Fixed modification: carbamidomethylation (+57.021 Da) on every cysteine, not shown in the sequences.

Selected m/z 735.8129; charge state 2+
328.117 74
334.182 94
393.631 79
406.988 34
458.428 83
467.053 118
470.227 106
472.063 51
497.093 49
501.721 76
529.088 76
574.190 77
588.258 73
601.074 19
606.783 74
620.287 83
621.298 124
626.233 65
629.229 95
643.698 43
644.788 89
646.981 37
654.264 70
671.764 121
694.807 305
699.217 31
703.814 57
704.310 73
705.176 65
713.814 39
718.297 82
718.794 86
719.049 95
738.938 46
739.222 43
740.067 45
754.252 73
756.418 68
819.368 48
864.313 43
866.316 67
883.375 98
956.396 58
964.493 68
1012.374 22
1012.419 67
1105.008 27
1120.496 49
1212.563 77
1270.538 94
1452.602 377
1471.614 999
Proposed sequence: EESIEEM[+15.9949]HHADK
Conf.: probable
Modifications: oxidation on M7; Molecular formula: C59H91N17O25S; Calculated monoisotopic mass: 1469.6093 Da; Error: +1.3 ppm; Share of listed intensity explained: 12%; Cleavages seen: 4 of 11; Protein match: Bacterioferritin (bfr, F8WJU0); Protein positions: 46-57; Organism: Brucella abortus; Precursor neutral mass: 1469.611 Da; Stretches of unproven order: E1-I4, E6-M7, H9-K12
Explained peaks:
ion	m/z
y4	470.227
y7 +EM[+15.9949]H	883.375
y8 +E	1012.419
b5	588.258
b7 +EM[+15.9949]	864.313
b3-H2O	328.117
prec-CH4SO++	703.814
prec-CH4SO++ isotope	704.310

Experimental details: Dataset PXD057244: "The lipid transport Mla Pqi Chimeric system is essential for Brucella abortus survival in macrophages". The biological source of the sample is Brucella abortus. Conditions of this sample: material: cell lysate; extract: Strep-tag affinity pull-down of MpcA (MagStrep XT beads). Digestion enzyme: trypsin. Spectra from timsTOF Pro.